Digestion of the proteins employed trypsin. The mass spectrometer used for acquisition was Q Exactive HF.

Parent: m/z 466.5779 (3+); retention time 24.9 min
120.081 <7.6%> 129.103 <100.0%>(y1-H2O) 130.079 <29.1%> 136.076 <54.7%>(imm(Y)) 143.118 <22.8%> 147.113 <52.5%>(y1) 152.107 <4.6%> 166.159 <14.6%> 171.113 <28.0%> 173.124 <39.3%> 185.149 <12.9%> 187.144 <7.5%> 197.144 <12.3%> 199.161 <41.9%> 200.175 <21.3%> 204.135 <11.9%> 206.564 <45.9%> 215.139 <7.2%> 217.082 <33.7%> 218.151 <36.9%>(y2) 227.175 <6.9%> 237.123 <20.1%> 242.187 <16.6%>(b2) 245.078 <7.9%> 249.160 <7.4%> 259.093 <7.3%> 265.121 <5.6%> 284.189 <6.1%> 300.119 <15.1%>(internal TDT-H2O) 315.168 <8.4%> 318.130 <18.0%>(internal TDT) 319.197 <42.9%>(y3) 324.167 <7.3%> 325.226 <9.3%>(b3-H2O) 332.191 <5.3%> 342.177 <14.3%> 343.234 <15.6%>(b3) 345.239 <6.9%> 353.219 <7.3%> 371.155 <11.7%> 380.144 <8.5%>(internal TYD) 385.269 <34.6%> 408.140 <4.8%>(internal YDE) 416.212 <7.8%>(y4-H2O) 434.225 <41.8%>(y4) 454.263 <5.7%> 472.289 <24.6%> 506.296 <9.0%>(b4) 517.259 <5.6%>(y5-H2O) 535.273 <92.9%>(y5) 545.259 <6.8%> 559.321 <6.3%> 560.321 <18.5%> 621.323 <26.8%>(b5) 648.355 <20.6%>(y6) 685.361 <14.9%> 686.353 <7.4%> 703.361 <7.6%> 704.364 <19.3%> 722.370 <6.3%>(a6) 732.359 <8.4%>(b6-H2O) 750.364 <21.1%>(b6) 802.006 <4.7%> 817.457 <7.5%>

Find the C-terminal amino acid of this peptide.
K = lysine.

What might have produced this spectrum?
KLTYDELTDTAK 0.99

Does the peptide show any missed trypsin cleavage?
1 missed: after K1.

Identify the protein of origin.
DUF655 domain-containing protein (PFDSM3638_09365, A0A5C0XXH2), residues 90 to 101.

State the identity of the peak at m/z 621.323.
The ion b5 gives the peak at m/z 621.323; it corresponds to the first 5 residues (KLTYD), charge 1+.